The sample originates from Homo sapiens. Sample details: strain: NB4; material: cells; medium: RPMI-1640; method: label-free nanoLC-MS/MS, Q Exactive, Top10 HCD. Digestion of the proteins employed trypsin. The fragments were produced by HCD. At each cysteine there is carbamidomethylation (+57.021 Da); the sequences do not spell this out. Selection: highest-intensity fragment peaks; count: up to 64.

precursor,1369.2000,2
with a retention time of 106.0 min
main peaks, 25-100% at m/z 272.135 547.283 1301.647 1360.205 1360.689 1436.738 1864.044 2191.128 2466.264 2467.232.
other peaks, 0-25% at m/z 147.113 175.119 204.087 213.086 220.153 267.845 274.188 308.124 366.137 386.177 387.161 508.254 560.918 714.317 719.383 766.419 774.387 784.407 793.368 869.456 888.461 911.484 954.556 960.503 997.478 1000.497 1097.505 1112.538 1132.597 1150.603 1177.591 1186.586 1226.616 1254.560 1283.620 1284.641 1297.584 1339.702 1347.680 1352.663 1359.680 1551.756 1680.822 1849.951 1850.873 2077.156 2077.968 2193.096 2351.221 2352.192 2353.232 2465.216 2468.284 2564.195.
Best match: RN[+0.9840]DFQLIGIQDGYLSLLQDSGEVR
ID confidence: medium, 80%
Other possibilities: RNDFQLIGIQ[+0.9840]DGYLSLLQDSGEVR, very low, 5%; anything else, very low, 15%
Too few site-determining ions to place the modification firmly.
Protein: Eukaryotic translation initiation factor 5A-1 (EIF5A, P63241)
Observed mass: 2736.385 Da
Annotated peaks (top candidate):
y_1 +R: 175.119
y_2 +V: 274.188
y_5 +SGE: 547.283
y_13: 1436.738
y_14 +D: 1551.756
y_17 +GIQ: 1849.951
y_21: 2351.221
y_22 +D: 2466.264
b_2 +RN[+0.9840]: 272.135
b_3 +D: 387.161
b_7: 888.461
b_11: 1301.647
b_19: 2191.128
b_11-H2O: 1283.620
b_11-NH3: 1284.641
prec-H2O 2+: 1360.205
prec-NH3 2+: 1360.689